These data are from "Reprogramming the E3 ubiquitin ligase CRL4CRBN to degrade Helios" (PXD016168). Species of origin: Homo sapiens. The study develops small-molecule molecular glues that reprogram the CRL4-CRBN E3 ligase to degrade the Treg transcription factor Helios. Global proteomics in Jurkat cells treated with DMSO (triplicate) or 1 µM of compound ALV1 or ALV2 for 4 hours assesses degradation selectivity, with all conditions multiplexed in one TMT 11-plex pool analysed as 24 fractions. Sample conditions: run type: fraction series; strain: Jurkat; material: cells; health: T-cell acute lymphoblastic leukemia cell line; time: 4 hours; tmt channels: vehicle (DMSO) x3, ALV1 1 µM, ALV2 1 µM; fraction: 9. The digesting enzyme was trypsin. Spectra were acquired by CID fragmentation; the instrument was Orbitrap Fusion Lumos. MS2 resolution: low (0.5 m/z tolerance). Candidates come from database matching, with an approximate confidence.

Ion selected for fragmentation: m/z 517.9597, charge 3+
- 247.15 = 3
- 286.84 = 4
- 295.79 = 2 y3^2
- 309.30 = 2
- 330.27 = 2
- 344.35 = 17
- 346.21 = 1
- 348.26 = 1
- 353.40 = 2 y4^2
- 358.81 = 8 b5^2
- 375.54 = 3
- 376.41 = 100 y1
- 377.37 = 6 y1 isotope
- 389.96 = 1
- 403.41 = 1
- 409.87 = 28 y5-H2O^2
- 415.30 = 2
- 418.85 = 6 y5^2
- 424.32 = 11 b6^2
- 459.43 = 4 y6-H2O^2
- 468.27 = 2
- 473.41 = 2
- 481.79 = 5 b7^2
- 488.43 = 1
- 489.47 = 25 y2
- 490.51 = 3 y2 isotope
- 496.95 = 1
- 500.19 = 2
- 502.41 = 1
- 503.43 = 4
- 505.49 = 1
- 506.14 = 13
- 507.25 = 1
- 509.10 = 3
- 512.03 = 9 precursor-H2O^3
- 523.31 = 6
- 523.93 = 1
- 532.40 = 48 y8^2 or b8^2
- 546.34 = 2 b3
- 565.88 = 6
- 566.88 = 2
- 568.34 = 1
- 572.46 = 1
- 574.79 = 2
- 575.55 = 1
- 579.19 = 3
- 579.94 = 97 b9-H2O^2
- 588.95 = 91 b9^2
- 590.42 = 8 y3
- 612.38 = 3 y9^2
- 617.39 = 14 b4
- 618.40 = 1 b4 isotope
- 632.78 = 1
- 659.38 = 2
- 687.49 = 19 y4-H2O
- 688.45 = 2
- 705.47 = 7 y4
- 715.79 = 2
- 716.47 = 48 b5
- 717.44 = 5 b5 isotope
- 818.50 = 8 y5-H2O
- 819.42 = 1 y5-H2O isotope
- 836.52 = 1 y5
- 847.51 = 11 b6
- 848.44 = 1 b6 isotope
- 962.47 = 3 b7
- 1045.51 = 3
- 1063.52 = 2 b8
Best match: (tmt)-VC(cam)GAVMDTLK(tmt) (confidence 99%)
Formula: C61[13C]8H120N14[15N]2O19S2
Matched intensity: 85%
Backbone bonds with an ion: 8 of 9
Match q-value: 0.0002
Taxon: Homo sapiens
Residues whose order the peaks leave open: C2-G3